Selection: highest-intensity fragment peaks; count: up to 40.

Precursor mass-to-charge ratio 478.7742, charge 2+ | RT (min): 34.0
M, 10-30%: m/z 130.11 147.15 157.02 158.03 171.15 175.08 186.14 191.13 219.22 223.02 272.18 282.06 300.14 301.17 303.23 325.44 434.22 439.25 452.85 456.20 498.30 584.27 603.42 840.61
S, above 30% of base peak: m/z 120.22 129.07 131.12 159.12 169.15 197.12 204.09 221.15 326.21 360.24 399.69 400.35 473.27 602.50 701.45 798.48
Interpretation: SAPVELGVGK, probability 0.99
PTMs: none; Molecular formula: C42H73N11O14; Calculated mass: 955.5338 Da; Precursor mass error: +0.0 ppm; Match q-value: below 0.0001; Source protein: DUF4007 domain-containing protein (MSMEG_1243, A0QRU6); Residues the ladder does not order: S1-A2
Fragment annotation: {"y_1-H2O+": 129.07, "a_2+": 131.12, "y_1+": 147.15, "b_2+": 159.12, "y_2-H2O+": 186.14, "y_2+": 204.09, "y_3+": 303.23, "y_4+": 360.24, "y_8++": 399.69, "y_5-NH3+ or a_5+": 456.20, "y_5+": 473.27, "y_6+": 602.50, "y_6+ isotope": 603.42, "y_7+": 701.45, "y_8+": 798.48}

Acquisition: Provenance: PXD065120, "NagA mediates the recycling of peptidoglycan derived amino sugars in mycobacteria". The biological material was derived from Mycolicibacterium smegmatis. Peptides were produced with trypsin as the protease. Data acquired on Orbitrap Fusion. Expect fragment mass errors of up to 0.5 m/z.